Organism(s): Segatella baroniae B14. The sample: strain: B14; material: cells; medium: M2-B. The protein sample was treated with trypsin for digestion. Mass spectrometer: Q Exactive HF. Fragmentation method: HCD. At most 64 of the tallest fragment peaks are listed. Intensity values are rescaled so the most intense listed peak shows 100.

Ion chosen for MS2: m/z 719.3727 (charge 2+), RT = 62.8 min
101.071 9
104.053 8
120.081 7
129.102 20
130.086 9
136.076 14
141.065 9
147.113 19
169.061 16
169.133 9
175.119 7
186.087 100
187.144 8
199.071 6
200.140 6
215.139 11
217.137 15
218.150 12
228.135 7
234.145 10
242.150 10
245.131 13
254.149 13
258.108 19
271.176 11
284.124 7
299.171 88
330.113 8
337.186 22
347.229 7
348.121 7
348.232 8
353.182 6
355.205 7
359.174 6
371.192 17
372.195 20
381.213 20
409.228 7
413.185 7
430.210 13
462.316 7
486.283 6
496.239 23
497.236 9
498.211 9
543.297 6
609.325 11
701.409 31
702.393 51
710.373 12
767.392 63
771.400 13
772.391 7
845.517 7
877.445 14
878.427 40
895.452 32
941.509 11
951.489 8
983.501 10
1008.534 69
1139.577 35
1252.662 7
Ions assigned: 147.113 -> y_1, 218.150 -> y_2, 381.213 -> y_3, 496.239 -> y_4, 609.325 -> y_5, 710.373 -> y_6, 767.392 -> y_7, 895.452 -> y_8, 1008.534 -> y_9, 1139.577 -> y_10, 1252.662 -> y_11, 186.087 -> b_2, 299.171 -> b_3, 430.210 -> b_4, 543.297 -> b_5, 129.102 -> y_1-H2O, 130.086 -> y_1-NH3, 200.140 -> y_2-H2O, 877.445 -> y_8-H2O, 878.427 -> y_8-NH3, 169.061 -> b_2-NH3, 413.185 -> b_4-NH3, 271.176 -> a_3, 187.144 -> internal TI-CO, 215.139 -> internal TI, 217.137 -> internal LM-CO, 228.135 -> internal NL, 242.150 -> internal LQ, 245.131 -> internal LM, 359.174 -> internal NLM, 101.071 -> imm. Q, 104.053 -> imm. M, 136.076 -> imm. Y
Leading candidate: ANLMLQGTIDYAK (near certain, 99%)
Mods: none; Calculated monoisotopic mass: 1436.7334 Da; Precursor error: -1.7 ppm; Intensity explained: 67%; Backbone bonds with an ion: 11 of 12; Source protein: Aminopeptidase (pepC, D8DUW6); Organism: Segatella baroniae; Order not shown by the fragments: A1-N2